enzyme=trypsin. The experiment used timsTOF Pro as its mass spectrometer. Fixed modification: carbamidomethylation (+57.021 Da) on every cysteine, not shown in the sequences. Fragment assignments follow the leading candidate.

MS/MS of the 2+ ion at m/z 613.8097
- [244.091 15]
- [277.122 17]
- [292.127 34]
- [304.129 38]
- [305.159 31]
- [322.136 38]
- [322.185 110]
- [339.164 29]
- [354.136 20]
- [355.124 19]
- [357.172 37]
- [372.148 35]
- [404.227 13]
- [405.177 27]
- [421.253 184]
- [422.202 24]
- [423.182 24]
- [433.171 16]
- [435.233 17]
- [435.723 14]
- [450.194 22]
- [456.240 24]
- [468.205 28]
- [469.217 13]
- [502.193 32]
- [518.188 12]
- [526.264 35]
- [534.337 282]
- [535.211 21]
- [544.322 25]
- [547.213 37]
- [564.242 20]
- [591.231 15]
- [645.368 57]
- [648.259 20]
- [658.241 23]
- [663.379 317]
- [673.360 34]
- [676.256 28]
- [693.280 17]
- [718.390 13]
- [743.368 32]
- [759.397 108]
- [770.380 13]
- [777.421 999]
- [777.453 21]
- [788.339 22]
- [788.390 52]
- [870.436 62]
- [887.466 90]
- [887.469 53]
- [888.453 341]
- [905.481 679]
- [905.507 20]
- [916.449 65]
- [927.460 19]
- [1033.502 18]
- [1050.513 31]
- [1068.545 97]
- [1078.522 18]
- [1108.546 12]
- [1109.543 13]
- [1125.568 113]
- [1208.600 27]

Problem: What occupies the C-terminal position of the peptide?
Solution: The residue is arginine (R).

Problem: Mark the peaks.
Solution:
  322.185 y2 +FR
  421.253 y3 +V
  534.337 y4 +L
  663.379 y5 +E
  777.421 y6 +N
  905.481 y7 +Q
  1068.545 y8 +Y
  1125.568 y9 +G
  322.136 b3 +TGY
  450.194 b4 +Q
  564.242 b5 +N
  693.280 b6 +E
  305.159 y2-17
  404.227 y3-17
  645.368 y5-18
  887.469 y7-18
  888.453 y7-17
  526.264 y8-17^2+
  1108.546 y9-17
  304.129 b3-18
  433.171 b4-17
  547.213 b5-17
  676.256 b6-17
  422.202 a4
  244.091 internal-NE
  292.127 internal-YQ
  339.164 internal-NEL-18
  354.136 internal-QNE-18
  357.172 internal-NEL
  372.148 internal-QNE
  456.240 internal-NELV
  535.211 internal-YQNE
  1109.543 y9-17 M+1

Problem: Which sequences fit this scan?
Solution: TGYQNELVFR (0.99)